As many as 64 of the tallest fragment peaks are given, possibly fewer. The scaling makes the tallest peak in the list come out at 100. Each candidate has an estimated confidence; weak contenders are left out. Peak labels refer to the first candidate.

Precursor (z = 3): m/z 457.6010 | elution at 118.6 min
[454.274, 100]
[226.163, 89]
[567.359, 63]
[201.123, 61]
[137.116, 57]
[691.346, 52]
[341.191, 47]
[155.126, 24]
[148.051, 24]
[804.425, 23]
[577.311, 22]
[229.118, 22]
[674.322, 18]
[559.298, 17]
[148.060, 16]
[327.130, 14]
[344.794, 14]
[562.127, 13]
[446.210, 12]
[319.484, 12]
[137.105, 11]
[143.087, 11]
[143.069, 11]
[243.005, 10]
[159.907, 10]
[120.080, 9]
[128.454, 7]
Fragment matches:
  155.126 y(1)
  226.163 y(2)
  341.191 y(3)
  454.274 y(4)
  567.359 y(5)
  229.118 b(2)
  577.311 b(5)
  691.346 b(6)
  804.425 b(7)
  137.116 y(1)-H2O
  559.298 b(5)-H2O
  674.322 b(6)-NH3
  201.123 a(2)
  327.130 int. PDN
ID: DIK(+8.01)PDNLLLDAK(+8.01) (prob. 0.99)
Formula: C48[13C]12H103N11[15N]4O20; Monoisotopic mass: 1369.7788 Da; Matched intensity: 79%; Bond coverage: 8 of 11; Protein match: Serine/threonine-protein kinase 38-like (STK38L, Q9Y2H1); Location: 213-224; Taxon: Homo sapiens; Precursor neutral mass: 1369.781 Da; Order not shown by the fragments: D1-I2, K3-D5

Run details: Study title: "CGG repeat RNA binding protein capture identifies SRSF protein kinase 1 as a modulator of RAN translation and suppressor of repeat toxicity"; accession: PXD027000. Sample species: Homo sapiens. Triplex SILAC HEK293T, PP7-tagged RNA baits captured with PCP-3xFLAG on M2 FLAG beads; on-bead DTT reduction and trypsin digestion; 50 cm PepMap C18 nano-LC, 180 min gradient; Orbitrap Fusion. Recorded for this sample: strain: HEK293T; material: cells; extract: FLAG pull-down of PP7-tagged RNA. The proteins had been digested by trypsin. Fragmentation: HCD; instrument: Orbitrap Fusion.